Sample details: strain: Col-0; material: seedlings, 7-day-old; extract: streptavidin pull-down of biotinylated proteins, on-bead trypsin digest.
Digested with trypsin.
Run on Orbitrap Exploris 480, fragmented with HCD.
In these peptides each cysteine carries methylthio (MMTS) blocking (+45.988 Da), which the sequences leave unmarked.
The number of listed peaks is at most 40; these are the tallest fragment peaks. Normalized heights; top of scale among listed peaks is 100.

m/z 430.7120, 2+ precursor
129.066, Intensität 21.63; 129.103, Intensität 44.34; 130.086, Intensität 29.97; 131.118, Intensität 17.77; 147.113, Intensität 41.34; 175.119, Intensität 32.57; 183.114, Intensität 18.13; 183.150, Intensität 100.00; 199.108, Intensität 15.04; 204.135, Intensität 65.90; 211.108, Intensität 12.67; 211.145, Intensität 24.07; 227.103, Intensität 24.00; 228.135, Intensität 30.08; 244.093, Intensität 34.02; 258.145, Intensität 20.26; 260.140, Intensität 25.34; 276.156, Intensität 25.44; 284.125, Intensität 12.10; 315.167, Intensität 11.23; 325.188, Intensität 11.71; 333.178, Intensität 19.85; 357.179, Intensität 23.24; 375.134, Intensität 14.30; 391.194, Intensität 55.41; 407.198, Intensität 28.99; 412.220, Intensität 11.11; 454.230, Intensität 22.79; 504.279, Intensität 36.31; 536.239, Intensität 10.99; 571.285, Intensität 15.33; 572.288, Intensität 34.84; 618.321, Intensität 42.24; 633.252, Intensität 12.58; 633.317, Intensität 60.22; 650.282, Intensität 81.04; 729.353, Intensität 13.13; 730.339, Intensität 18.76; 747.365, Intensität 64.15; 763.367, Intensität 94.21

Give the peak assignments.
y1 (147.113); y2 (276.156); y3 (407.198); y4 (536.239); y5 (650.282); y6 (763.367); b2 (211.145); b3 (325.188); b4 (454.230); y1-H2O (129.103); y1-NH3 (130.086); y2-H2O (258.145); y5-NH3 (633.252); a2 (183.150); internal LNE (357.179); internal NEM (375.134)

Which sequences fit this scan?
PLNEMEK
Certainty: confident

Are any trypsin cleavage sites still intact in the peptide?
Missed cleavages: none.